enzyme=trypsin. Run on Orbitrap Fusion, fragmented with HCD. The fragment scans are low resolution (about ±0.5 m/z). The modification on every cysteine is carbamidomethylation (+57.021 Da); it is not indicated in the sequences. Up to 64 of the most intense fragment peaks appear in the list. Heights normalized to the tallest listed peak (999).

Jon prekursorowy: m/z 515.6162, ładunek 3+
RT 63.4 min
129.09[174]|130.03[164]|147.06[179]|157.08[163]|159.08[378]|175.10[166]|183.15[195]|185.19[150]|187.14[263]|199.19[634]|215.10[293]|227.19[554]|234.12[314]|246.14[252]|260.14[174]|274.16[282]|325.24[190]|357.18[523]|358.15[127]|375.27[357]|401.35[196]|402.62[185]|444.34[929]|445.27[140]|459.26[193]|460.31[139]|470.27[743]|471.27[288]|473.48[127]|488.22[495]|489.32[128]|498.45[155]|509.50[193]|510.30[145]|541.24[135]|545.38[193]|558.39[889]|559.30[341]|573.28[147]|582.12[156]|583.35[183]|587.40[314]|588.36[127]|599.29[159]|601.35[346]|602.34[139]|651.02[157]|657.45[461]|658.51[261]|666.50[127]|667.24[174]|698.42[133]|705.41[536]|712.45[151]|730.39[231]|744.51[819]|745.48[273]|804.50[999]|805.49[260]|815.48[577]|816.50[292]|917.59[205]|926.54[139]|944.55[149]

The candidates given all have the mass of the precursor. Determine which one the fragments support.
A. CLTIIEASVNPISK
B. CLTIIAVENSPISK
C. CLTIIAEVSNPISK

A. The counts of b and y ions that match are 13 for A, 8 for B and 10 for C.

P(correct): 99%
Fragment annotation:
147.06 → y1
234.12 → y2
444.34 → y4
558.39 → y5
657.45 → y6
744.51 → y7
815.48 → y8
944.55 → y9
274.16 → b2
375.27 → b3
488.22 → b4
601.35 → b5
730.39 → b6
401.35 → b7²⁺
926.54 → y9-H2O
357.18 → b3-H2O
470.27 → b4-H2O
583.35 → b5-H2O
712.45 → b6-H2O
246.14 → a2
358.15 → b3-H2O 13C
445.27 → y4 13C
471.27 → b4-H2O 13C
489.32 → b4 13C
559.30 → y5 13C
602.34 → b5 13C
658.51 → y6 13C
745.48 → y7 13C
816.50 → y8 13C